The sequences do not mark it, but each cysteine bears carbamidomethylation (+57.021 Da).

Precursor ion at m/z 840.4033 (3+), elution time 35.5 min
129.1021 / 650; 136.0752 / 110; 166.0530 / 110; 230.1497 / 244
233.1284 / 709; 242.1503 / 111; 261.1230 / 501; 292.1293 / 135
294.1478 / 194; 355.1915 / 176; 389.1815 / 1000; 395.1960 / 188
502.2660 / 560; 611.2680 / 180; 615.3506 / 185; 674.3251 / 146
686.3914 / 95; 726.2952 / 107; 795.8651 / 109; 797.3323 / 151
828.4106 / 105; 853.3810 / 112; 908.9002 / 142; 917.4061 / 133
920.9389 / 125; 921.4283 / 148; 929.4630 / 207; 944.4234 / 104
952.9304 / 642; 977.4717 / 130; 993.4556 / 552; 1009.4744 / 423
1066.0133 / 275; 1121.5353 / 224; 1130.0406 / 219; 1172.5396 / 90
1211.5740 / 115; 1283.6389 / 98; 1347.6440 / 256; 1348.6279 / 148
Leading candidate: PYQLIAQDNEPEKPVADSETKM(ox)
ID confidence: very strong
Elemental formula: C108H171N27O40S; Calculated mass: 2518.1897 Da; Matched intensity: 83%; Bonds covered: 16 of 21; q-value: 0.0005; Protein's organism: Mus musculus; Measured neutral mass: 2518.188 Da
Marked peaks: 166.0530 (y1); 294.1478 (y2); 395.1960 (y3); 611.2680 (y5); 726.2952 (y6); 797.3323 (y7); 993.4556 (y9); 1347.6440 (y12); 674.3251 (y12 2+); 795.8651 (y14 2+); 853.3810 (y15 2+); 917.4061 (y16 2+); 952.9304 (y17 2+); 1009.4744 (y18 2+); 1066.0133 (y19 2+); 1130.0406 (y20 2+); 1211.5740 (y21 2+); 261.1230 (b2); 389.1815 (b3); 502.2660 (b4); 615.3506 (b5); 686.3914 (b6); 929.4630 (b8); 230.1497 (y2-CH4SO); 1283.6389 (y12-CH4SO); 908.9002 (y16-NH3 2+); 944.4234 (y17-NH3 2+); 977.4717 (y18-CH4SO 2+); 233.1284 (a2); 242.1503 (internal QL); 292.1293 (internal YQ); 136.0752 (Imm-Y)

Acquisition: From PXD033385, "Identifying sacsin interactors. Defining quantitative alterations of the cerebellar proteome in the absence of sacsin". Organisms in this study: Homo sapiens and Mus musculus. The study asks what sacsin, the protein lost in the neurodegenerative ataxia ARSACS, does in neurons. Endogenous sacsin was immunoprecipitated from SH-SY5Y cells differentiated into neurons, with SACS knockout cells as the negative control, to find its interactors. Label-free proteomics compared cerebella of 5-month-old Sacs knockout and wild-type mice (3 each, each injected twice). The sample: strain: C57BL/6; material: cerebellum; genotype: Sacs knockout; extract: whole tissue lysate (8 M urea); method: Orbitrap Exploris 480. Digest: trypsin. Fragmentation technique: HCD.